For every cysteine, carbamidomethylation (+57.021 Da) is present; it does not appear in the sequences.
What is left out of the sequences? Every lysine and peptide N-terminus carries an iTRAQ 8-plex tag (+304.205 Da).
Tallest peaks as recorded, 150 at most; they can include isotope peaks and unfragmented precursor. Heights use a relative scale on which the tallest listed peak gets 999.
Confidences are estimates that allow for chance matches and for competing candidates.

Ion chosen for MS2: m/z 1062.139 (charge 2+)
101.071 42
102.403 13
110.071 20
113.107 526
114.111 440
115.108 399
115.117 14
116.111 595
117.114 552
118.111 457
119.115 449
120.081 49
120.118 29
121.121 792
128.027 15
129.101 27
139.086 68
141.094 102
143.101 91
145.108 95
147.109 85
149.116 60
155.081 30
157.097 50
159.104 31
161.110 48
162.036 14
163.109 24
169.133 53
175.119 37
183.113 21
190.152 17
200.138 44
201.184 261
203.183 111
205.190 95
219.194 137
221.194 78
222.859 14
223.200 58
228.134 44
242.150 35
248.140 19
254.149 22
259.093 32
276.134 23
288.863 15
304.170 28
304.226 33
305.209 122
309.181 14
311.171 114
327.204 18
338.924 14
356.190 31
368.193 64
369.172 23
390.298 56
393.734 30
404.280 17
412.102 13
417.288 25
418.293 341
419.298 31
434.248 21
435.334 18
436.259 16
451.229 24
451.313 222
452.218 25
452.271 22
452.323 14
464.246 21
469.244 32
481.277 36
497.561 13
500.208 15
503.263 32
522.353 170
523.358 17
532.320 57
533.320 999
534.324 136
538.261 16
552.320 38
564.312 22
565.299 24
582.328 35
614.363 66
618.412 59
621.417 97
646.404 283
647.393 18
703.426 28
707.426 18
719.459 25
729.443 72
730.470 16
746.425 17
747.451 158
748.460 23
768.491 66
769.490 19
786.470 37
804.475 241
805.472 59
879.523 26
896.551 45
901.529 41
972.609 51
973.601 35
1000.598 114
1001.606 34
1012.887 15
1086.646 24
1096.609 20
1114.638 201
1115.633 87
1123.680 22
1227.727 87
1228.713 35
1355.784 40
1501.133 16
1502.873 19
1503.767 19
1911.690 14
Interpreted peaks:
451.313 → y1+
522.353 → y2+
621.417 → y3+
768.491 → y4+
896.551 → y5+
1123.680 → y7+
418.293 → b1+
533.320 → b2+
646.404 → b3+
747.451 → b4+
804.475 → b5+
901.529 → b6+
1000.598 → b7+
1114.638 → b8+
1227.727 → b9+
1355.784 → b10+
1502.873 → b11+
879.523 → y5-NH3+
729.443 → b4-H2O+
786.470 → b5-H2O+
1096.609 → b8-H2O+
390.298 → a1+
618.412 → a3+
719.459 → a4+
1086.646 → a8+
155.081 → internal GP
200.138 → internal NI-CO
228.134 → internal NI
242.150 → internal IQ
248.140 → internal QF-CO
254.149 → internal GPV
276.134 → internal QF
311.171 → internal PVN
327.204 → internal VNI
356.190 → internal NIQ
368.193 → internal GPVN
503.263 → internal NIQF
101.071 → imm Q
113.107 → tag reporter
114.111 → tag reporter
115.108 → tag reporter
115.117 → tag reporter
116.111 → tag reporter
117.114 → tag reporter
118.111 → tag reporter
119.115 → tag reporter
120.118 → tag reporter
121.121 → tag reporter
419.298 → b1+ 13C
523.358 → y2+ 13C
534.324 → b2+ 13C
748.460 → b4+ 13C
769.490 → y4+ 13C
805.472 → b5+ 13C
1001.606 → b7+ 13C
1115.633 → b8+ 13C
Peptide: LDITGPVNIQFVAK
Estimated confidence: confident, 99%
Matched intensity: 75% | Protein match: Carbamoyl phosphate synthase arginine-specific large chain (PHATRDRAFT_24195, B7GEG8) | Position in protein: 1187-1200 | Order not fixed by the main ion series: none

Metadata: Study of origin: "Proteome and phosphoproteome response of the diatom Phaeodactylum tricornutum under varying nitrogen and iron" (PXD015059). The sample material stems from Phaeodactylum tricornutum. Sample conditions: material: cells. Protease used: trypsin. The mass spectrometer used for acquisition was LTQ Orbitrap Velos.